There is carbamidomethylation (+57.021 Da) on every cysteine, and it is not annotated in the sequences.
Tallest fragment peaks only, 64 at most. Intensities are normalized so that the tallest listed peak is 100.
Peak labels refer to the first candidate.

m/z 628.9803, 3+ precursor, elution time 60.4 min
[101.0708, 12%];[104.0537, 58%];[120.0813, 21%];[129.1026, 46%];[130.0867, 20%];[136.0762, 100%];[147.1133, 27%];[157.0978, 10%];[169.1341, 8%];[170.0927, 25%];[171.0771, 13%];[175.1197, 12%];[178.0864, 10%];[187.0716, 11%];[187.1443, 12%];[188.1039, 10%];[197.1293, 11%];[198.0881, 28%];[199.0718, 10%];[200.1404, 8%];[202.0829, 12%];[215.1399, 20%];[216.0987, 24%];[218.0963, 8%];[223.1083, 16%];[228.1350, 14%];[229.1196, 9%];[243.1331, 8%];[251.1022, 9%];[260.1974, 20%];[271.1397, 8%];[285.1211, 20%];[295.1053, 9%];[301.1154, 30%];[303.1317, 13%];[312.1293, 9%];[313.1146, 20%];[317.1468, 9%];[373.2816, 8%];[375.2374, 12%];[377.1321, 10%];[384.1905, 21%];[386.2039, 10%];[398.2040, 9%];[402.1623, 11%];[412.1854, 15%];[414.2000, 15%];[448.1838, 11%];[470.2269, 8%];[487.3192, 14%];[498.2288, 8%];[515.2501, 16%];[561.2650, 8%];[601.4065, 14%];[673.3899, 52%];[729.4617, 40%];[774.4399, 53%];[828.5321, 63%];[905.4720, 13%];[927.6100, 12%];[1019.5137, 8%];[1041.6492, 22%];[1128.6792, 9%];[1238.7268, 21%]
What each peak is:
147.1133	y(1) +K
260.1974	y(2) +L
373.2816	y(3) +L
187.1443	y(3)++
487.3192	y(4) +N
673.3899	y(6) +GE
774.4399	y(7) +T
905.4720	y(8) +M
1019.5137	y(9) +N
251.1022	b(2) +YS
129.1026	y(1)-H2O
130.0867	y(1)-NH3
448.1838	b(4)-H2O
561.2650	b(5)-H2O
223.1083	a(2)
271.1397	int. GVN
285.1211	int. SNT-H2O
301.1154	int. GEN
303.1317	int. SNT
402.1623	int. TGEN
414.2000	int. GENL
104.0537	imm M
136.0762	imm Y
Proposed peptide: YSNTLMGVNMTGENLLK
Assignment confidence: confident, 99%
Lower-ranked matches: none found
Formula: C80H133N21O27S2
Calculated mass: 1883.9121 Da
Intensity explained: 48%
Bond coverage: 9 of 16
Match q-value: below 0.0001
Protein: 2',3'-cyclic-nucleotide 2'-phosphodiesterase/3'-nucleotidase (HMPREF9195_00555, A0AA87TFS9)
Order not fixed by the main ion series: Y1-S2, N3-V8, G12-E13
Apparently also in the isolation window: QSNVVQLILSR, 2+, precursor 628.87. Ions: y(1) 175.1197, b(2) 216.0987, y(3) 375.2374, y(5) 601.4065, y(6) 729.4617, y(7) 828.5321, y(9) 1041.6492, y(10) 1128.6792

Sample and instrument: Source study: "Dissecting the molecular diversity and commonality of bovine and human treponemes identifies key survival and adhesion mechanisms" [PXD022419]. Conditions of this sample: material: cell pellet. The enzyme used for digestion was trypsin. The mass spectrometer was Q Exactive.